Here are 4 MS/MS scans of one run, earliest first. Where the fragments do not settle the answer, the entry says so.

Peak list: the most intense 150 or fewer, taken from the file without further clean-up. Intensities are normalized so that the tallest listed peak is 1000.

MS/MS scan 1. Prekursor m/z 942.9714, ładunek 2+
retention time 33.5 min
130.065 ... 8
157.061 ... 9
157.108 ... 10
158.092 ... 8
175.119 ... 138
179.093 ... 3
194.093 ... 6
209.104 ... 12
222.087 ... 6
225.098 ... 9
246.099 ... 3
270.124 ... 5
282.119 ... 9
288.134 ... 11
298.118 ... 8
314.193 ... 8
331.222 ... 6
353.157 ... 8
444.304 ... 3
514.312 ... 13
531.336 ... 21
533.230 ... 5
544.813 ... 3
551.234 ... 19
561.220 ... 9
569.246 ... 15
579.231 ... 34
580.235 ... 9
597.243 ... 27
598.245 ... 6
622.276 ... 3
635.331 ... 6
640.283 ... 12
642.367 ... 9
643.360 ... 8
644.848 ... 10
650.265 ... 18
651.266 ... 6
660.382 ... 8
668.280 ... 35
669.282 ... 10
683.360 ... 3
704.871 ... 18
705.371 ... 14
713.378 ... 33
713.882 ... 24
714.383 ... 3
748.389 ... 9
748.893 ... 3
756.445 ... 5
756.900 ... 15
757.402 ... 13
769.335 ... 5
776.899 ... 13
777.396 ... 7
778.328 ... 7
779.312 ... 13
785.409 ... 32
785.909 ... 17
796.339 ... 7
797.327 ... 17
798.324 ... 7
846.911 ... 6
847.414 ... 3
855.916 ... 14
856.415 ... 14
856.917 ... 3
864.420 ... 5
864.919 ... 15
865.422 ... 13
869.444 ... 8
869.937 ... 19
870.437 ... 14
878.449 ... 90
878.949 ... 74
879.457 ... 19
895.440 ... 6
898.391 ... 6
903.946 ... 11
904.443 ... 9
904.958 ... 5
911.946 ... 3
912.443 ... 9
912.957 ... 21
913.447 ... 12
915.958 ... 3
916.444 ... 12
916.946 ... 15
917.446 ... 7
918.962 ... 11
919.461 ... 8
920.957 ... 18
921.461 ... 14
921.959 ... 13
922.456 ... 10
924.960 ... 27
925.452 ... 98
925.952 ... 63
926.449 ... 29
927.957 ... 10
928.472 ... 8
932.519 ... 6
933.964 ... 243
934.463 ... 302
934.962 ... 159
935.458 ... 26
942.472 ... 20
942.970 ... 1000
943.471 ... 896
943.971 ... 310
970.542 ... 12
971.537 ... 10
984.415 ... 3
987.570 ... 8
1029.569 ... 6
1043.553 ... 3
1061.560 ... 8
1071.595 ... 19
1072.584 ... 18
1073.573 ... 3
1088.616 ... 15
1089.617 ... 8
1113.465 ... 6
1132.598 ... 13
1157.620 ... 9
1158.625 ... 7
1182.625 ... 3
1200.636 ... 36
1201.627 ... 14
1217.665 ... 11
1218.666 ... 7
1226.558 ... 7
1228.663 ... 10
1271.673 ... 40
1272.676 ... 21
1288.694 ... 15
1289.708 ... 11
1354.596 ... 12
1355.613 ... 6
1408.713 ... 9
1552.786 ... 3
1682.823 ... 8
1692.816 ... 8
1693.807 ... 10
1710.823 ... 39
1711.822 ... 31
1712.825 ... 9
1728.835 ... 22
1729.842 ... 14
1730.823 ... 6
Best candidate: EWGSHAQ(deam)TSQIQSIRR
How sure: 0.90
Competing matches: EWGSHAQTSQIQ(deam)SIRR (confidence 0.05)
Modifications: deamidation on Q7
Calculated mass: 1883.9238 Da
Share of listed intensity explained: 85%
Bond coverage: 14 of 15
Neutral mass: 1883.928 Da
Peak annotations for the first candidate: 942.970 = p(2+) | 943.471 = p(2+) 13C | 943.971 = p(2+) 13C2 | 934.463 = p-H2O(2+) 13C | 933.964 = p-H2O(2+) | 934.962 = p-H2O(2+) 13C2 | 175.119 = y1 | 878.449 = y15(2+) | 878.949 = y15(2+) 13C | 1271.673 = y11-NH3 | 1710.823 = b15 | 1200.636 = y10-NH3 | 668.280 = b6 | 579.231 = b5-H2O | 713.378 = y12(2+) | 785.409 = y14(2+) | 1711.822 = b15 13C | 597.243 = b5 | 935.458 = p-H2O(2+) 13C3 | 713.882 = y12(2+) 13C | 1272.676 = y11-NH3 13C | 531.336 = y4 | 879.457 = y15(2+) 13C2 | 1071.595 = y9-NH3 | 869.937 = y15-NH3(2+) | 704.871 = y12-NH3(2+) | 650.265 = b6-H2O | 797.327 = b7 | 785.909 = y14(2+) 13C | 756.900 = y13(2+) | 569.246 = a5 | 1288.694 = y11 | 1088.616 = y9 | 856.415 = b15(2+) 13C | 705.371 = y12-NH3(2+) 13C | 855.916 = b15(2+) | 870.437 = y15-NH3(2+) 13C | 514.312 = y4-NH3 | 776.899 = y14-NH3(2+) | 757.402 = y13(2+) 13C | 779.312 = b7-H2O | 970.542 = y8-NH3 | 209.104 = internal-HA | 640.283 = a6 | 1354.596 = b12 | 1289.708 = y11 13C | 288.134 = a2 | 1217.665 = y10 | 669.282 = b6 13C | 971.537 = y8-NH3 13C | 644.848 = y11(2+) | 157.108 = y1-H2O | 1693.807 = b15-NH3 | 1712.825 = b15 13C2 | 282.119 = internal-GSH | 748.389 = y13-NH3(2+) | 580.235 = b5-H2O 13C | 225.098 = internal-SH | 642.367 = y5-NH3 | 987.570 = y8 | 1692.816 = b15-H2O | 314.193 = y2-NH3 | 869.444 = y15-H2O(2+) | 1089.617 = y9 13C | 1682.823 = a15 | 298.118 = b2-H2O | 158.092 = y1-NH3 | 353.157 = internal-GSHA | 777.396 = y14-NH3(2+) 13C | 798.324 = b7 13C | 1226.558 = b11 | 1218.666 = y10 13C | 846.911 = b15-H2O(2+) | 1113.465 = b10 | 651.266 = b6-H2O 13C | 598.245 = b5 13C | 331.222 = y2 | 444.304 = y3 | 748.893 = y13-NH3(2+) 13C | 856.917 = b15(2+) 13C2 | 1552.786 = y14-NH3 | 544.813 = y9(2+) | 847.414 = b15-H2O(2+) 13C | 714.383 = y12(2+) 13C2

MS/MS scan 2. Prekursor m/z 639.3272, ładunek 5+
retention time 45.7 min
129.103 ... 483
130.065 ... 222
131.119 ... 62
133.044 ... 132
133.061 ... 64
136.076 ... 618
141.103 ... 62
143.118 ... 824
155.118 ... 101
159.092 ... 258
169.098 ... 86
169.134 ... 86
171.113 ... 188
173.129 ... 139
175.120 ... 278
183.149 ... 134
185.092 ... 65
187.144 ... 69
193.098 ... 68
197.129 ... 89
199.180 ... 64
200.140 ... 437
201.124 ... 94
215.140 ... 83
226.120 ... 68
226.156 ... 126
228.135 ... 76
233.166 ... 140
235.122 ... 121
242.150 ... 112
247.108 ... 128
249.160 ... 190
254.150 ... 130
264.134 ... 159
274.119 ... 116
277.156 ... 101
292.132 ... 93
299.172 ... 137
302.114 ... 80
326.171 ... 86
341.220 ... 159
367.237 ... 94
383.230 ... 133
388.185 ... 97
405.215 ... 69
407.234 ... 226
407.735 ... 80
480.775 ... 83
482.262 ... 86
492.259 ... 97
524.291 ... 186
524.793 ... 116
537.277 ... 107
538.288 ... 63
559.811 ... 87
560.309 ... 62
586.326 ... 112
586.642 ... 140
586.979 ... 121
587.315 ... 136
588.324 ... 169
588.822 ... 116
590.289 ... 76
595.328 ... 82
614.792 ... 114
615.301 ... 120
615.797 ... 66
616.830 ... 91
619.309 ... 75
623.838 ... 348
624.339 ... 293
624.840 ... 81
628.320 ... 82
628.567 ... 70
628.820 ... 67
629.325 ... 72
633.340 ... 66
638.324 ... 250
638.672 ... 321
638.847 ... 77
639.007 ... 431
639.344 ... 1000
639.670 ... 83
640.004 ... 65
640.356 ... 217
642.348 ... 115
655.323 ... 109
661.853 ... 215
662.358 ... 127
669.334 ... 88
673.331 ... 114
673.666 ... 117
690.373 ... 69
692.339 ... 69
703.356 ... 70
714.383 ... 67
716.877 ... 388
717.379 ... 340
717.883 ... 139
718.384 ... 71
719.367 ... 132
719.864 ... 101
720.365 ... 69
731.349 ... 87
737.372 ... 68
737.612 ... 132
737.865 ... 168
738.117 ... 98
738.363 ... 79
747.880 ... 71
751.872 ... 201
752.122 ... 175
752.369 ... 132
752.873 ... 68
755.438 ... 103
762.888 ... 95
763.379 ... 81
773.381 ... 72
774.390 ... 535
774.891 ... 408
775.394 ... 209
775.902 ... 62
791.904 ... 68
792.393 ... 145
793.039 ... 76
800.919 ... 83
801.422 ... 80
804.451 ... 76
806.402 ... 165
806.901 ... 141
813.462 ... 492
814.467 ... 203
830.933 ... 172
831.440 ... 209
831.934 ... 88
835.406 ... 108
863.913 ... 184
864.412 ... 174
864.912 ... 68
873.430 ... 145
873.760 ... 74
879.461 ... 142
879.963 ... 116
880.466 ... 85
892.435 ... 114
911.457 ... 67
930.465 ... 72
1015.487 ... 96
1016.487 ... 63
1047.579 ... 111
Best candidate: GLQYLLEK(cm)GDYKDSSDFGAPHPQVQSVR
How sure: 0.20
Competing matches: GLQYLLEKGDYK(cm)DSSDFGAPHPQVQSVR (confidence 0.20); none of these (confidence 0.60)
Neutral mass: 3191.600 Da
Peak annotations for the first candidate: 143.118 = a2 | 136.076 = immonium Y | 813.462 = y7 | 175.120 = y1 | 407.234 = y7(2+) | 661.853 = y12(2+) | 814.467 = y7 13C | 171.113 = b2 | 524.291 = y9(2+) | 863.913 = y16(2+) | 864.412 = y16(2+) 13C | 588.324 = y11(2+) | 806.402 = y15(2+) | 873.430 = y23(3+) | 806.901 = y15(2+) 13C | 299.172 = b3 | 719.367 = y13(2+) | 662.358 = y12(2+) 13C | 673.666 = b17(3+) 13C | 588.822 = y11(2+) 13C | 524.793 = y9(2+) 13C | 673.331 = b17(3+) | 1047.579 = y9 | 719.864 = y13(2+) 13C | 762.888 = y14(2+) | 559.811 = y10(2+) | 407.735 = y7(2+) 13C | 873.760 = y23(3+) 13C | 405.215 = internal-LQY | 692.339 = b18(3+) | 720.365 = y13(2+) 13C2 | 864.912 = y16(2+) 13C2 | 226.120 = internal-GAP | 560.309 = y10(2+) 13C

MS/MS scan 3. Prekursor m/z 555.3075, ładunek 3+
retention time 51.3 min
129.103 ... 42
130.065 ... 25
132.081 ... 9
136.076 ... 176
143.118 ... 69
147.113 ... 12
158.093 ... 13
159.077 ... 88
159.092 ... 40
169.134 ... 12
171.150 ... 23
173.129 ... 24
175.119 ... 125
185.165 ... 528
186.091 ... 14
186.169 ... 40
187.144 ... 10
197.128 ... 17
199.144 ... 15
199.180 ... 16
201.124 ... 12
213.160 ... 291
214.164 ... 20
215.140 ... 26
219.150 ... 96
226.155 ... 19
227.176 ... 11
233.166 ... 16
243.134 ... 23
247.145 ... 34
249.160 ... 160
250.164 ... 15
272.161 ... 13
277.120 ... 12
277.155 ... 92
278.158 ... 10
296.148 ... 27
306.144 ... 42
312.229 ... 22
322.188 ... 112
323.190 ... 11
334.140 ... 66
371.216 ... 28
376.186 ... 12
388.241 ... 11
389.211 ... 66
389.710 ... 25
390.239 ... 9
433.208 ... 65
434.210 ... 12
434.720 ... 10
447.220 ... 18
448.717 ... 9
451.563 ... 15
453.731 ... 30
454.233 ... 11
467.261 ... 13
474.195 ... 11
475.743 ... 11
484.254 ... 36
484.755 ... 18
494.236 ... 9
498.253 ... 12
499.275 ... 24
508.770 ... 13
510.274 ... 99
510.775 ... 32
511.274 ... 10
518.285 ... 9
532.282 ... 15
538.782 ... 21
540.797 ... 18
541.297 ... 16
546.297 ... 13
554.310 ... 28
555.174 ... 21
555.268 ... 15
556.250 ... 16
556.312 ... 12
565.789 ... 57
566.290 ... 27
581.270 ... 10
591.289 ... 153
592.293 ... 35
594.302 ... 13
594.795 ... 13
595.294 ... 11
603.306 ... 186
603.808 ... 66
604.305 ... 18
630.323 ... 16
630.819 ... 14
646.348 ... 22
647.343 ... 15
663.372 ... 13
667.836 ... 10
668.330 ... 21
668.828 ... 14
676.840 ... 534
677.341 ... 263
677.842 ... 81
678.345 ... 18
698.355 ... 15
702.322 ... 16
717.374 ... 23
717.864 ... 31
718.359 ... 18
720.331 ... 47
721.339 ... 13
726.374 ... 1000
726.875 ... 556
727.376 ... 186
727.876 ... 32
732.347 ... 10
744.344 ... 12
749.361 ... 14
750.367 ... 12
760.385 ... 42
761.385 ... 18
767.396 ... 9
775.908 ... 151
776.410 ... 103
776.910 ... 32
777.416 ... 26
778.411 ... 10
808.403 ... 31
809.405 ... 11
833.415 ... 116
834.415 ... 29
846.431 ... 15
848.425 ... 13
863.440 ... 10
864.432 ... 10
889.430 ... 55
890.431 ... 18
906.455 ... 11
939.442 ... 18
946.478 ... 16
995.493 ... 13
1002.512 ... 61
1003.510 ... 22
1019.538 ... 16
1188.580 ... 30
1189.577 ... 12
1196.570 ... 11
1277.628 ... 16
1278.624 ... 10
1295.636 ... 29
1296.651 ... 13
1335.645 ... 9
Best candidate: LVVFE(cam)LENFQGRR
How sure: 0.90
Modifications: carbamidomethylation on E5
Calculated mass: 1662.8842 Da
Share of listed intensity explained: 71%
Bond coverage: 10 of 12
Neutral mass: 1662.901 Da
Peak annotations: 726.374 = y11(2+) | 726.875 = y11(2+) 13C | 676.840 = y10(2+) | 185.165 = a2 | 213.160 = b2 | 677.341 = y10(2+) 13C | 727.376 = y11(2+) 13C2 | 603.306 = y9(2+) | 775.908 = y12(2+) | 175.119 = y1 | 776.410 = y12(2+) 13C | 510.274 = y8(2+) | 219.150 = internal-VF-CO | 677.842 = y10(2+) 13C2 | 603.808 = y9(2+) 13C | 389.211 = y6(2+) | 334.140 = internal-FE(cam) | 433.208 = internal-VFE(cam) | 1002.512 = y8-NH3 | 889.430 = y7-NH3 | 306.144 = internal-FE(cam)-CO | 760.385 = y6-NH3 | 186.169 = a2 13C | 247.145 = internal-VF | 510.775 = y8(2+) 13C | 727.876 = y11(2+) 13C3 | 776.910 = y12(2+) 13C2 | 717.864 = y11-NH3(2+) | 1188.580 = y9-NH3 | 453.731 = y7(2+) | 371.216 = y3-NH3 | 777.416 = y12(2+) 13C3 | 215.140 = internal-LE-CO | 389.710 = y6(2+) 13C | 499.275 = y4-NH3 | 243.134 = internal-LE | 717.374 = y11-H2O(2+) | 171.150 = internal-VV-CO | 646.348 = y5-NH3 | 1003.510 = y8-NH3 13C | 312.229 = b3 | 668.330 = y10-NH3(2+) | 214.164 = b2 13C | 678.345 = y10(2+) 13C3 | 604.305 = y9(2+) 13C2 | 761.385 = y6-NH3 13C | 718.359 = y11-NH3(2+) 13C | 890.431 = y7-NH3 13C | 1019.538 = y8 | 451.563 = y10(3+) | 199.144 = internal-VV | 668.828 = y10-NH3(2+) 13C | 594.795 = y9-NH3(2+) | 546.297 = internal-VFE(cam)L | 158.093 = y1-NH3 | 594.302 = y9-H2O(2+) | 663.372 = y5 | 434.210 = internal-VFE(cam) 13C | 1189.577 = y9-NH3 13C | 454.233 = y7(2+) 13C | 906.455 = y7 | 388.241 = y3 | 595.294 = y9-NH3(2+) 13C | 511.274 = y8(2+) 13C2 | 667.836 = y10-H2O(2+) | 767.396 = y12-NH3(2+) | 1335.645 = y10-NH3

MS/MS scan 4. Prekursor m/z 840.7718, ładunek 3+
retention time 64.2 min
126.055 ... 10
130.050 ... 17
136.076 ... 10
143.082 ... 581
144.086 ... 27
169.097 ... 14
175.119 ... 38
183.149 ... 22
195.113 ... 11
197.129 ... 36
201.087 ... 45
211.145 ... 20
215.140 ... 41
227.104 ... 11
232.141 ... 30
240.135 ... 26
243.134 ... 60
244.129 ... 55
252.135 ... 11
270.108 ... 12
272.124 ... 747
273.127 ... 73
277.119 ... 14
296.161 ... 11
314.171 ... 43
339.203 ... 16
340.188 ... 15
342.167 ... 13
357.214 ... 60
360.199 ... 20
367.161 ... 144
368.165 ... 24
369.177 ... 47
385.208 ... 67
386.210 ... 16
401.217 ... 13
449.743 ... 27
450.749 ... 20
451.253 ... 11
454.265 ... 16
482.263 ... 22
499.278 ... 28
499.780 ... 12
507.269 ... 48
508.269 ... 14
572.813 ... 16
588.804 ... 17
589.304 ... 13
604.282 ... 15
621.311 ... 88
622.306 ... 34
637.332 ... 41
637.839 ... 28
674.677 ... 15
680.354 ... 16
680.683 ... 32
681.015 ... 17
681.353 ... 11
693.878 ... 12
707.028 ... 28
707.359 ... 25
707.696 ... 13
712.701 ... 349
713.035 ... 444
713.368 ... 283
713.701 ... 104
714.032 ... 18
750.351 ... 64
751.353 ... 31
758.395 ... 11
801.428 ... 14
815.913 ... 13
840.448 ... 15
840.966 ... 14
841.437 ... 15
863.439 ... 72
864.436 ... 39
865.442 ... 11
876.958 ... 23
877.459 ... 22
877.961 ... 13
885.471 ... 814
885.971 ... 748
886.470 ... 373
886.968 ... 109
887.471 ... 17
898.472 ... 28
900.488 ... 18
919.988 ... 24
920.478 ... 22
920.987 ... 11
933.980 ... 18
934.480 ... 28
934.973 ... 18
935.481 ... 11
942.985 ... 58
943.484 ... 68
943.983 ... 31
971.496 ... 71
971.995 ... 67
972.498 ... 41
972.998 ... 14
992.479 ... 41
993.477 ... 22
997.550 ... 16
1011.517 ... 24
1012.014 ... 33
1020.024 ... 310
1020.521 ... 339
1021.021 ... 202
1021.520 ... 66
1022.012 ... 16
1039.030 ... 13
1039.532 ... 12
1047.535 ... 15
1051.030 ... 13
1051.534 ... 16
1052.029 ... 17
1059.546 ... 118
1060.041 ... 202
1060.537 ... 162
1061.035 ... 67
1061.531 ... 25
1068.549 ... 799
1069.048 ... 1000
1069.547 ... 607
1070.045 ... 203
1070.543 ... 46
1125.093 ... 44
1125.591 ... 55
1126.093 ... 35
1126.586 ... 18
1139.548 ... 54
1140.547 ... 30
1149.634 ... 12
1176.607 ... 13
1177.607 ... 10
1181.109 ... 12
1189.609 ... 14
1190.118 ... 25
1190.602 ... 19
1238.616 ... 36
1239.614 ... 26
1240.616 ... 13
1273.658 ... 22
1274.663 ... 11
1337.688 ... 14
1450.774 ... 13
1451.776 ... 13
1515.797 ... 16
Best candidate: AAELPPGN(deam)YRLVVFELENFQGR
How sure: 0.90
Modifications: deamidation on N8
Calculated mass: 2519.2809 Da
Share of listed intensity explained: 80%
Bond coverage: 19 of 21
Neutral mass: 2519.294 Da
Peak annotations: 1069.048 = y18(2+) 13C | 885.471 = y14(2+) | 1068.549 = y18(2+) | 885.971 = y14(2+) 13C | 272.124 = b3 | 1069.547 = y18(2+) 13C2 | 143.082 = b2 | 886.470 = y14(2+) 13C2 | 1020.521 = y17(2+) 13C | 1020.024 = y17(2+) | 1070.045 = y18(2+) 13C3 | 1021.021 = y17(2+) 13C2 | 1060.041 = y18-NH3(2+) | 1060.537 = y18-NH3(2+) 13C | 367.161 = internal-PPGN(deam) | 1059.546 = y18-H2O(2+) | 886.968 = y14(2+) 13C3 | 621.311 = y5 | 273.127 = b3 13C | 863.439 = y7 | 971.496 = y16(2+) | 943.484 = y15(2+) 13C | 385.208 = b4 | 1061.035 = y18-NH3(2+) 13C2 | 971.995 = y16(2+) 13C | 1021.520 = y17(2+) 13C3 | 750.351 = y6 | 243.134 = internal-EL | 357.214 = a4 | 942.985 = y15(2+) | 244.129 = a3 | 1125.591 = y19(2+) 13C | 1139.548 = y9 | 507.269 = y4 | 201.087 = internal-AE | 1125.093 = y19(2+) | 314.171 = internal-AEL | 992.479 = y8 | 215.140 = internal-EL-CO | 972.498 = y16(2+) 13C2 | 864.436 = y7 13C | 175.119 = y1 | 1238.616 = y10 | 1126.093 = y19(2+) 13C2 | 1012.014 = y17-NH3(2+) 13C | 943.983 = y15(2+) 13C2 | 751.353 = y6 13C | 1140.547 = y9 13C | 232.141 = y2 | 934.480 = y15-NH3(2+) | 144.086 = b2 13C | 1239.614 = y10 13C | 1190.118 = y20(2+) 13C | 1061.531 = y18-NH3(2+) 13C3 | 368.165 = internal-PPGN(deam) 13C | 1011.517 = y17-NH3(2+) | 482.263 = b5 | 183.149 = internal-LP-CO | 993.477 = y8 13C | 360.199 = y3 | 211.145 = internal-LP | 1126.586 = y19(2+) 13C3 | 933.980 = y15-H2O(2+) | 454.265 = a5 | 386.210 = b4 13C | 340.188 = internal-ELP | 604.282 = y5-NH3 | 1337.688 = y11 | 1189.609 = y20(2+) | 508.269 = y4 13C | 277.119 = internal-FE | 972.998 = y16(2+) 13C3 | 1240.616 = y10 13C2 | 1450.774 = y12 | 1451.776 = y12 13C | 1181.109 = y20-NH3(2+) | 270.108 = internal-PGN(deam) | 865.442 = y7 13C2 | 296.161 = internal-AEL-H2O | 252.135 = internal-PPG | 195.113 = internal-PP | 136.076 = immonium Y

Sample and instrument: Species sampled: Homo sapiens. Sample details: material: lens fiber cells; extract: urea-insoluble fraction; lens region: outer nucleus. The peptides result from digestion with trypsin. The peptide ions were fragmented by HCD; the mass spectrometer was Q Exactive.